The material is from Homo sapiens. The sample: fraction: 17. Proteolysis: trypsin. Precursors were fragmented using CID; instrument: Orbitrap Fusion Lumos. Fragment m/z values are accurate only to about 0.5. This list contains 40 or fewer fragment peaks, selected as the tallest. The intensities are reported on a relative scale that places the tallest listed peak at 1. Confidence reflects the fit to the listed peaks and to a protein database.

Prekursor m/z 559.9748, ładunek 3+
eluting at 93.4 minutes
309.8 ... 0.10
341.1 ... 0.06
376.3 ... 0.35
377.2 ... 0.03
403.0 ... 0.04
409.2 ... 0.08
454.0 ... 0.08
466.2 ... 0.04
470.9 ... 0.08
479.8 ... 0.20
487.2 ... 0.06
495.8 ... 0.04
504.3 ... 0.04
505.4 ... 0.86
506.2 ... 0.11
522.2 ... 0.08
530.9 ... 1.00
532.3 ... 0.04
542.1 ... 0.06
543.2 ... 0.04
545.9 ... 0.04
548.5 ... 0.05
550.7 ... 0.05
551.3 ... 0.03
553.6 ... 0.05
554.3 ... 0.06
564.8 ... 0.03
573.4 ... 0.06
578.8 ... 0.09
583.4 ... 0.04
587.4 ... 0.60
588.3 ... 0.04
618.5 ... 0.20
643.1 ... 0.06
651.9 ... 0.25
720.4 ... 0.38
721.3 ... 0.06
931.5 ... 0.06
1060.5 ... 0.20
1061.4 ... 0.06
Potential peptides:
* [+229.1629]-IDDFPNELEK[+229.1629] (prob. 99%)
Mods: a TMT 6/10/11-plex tag on the N-terminus and a TMT 6/10/11-plex tag on K10 | Formula: C70[13C]8H122N14[15N]2O24 | Explained intensity: 81% | Cleavages seen: 7 of 9 | Precursor neutral mass: 1676.903 Da
Fragment ions: y1 +K[+229.1629] 376.3, y2 +E 505.4, y3 +L 618.5, y3++ 309.8, y6++ +PNE 479.8, b3 +[+229.1629]-IDD 573.4, b4 +F 720.4, b5++ +P 409.2, b6 +N 931.5, b6++ 466.2, b7 +E 1060.5, b7++ 530.9, b8++ +L 587.4, b9++ +E 651.9, y6-H2O++ 470.9, y1 M+1 377.2, y2 M+1 506.2, b4 M+1 721.3, b7 M+1 1061.4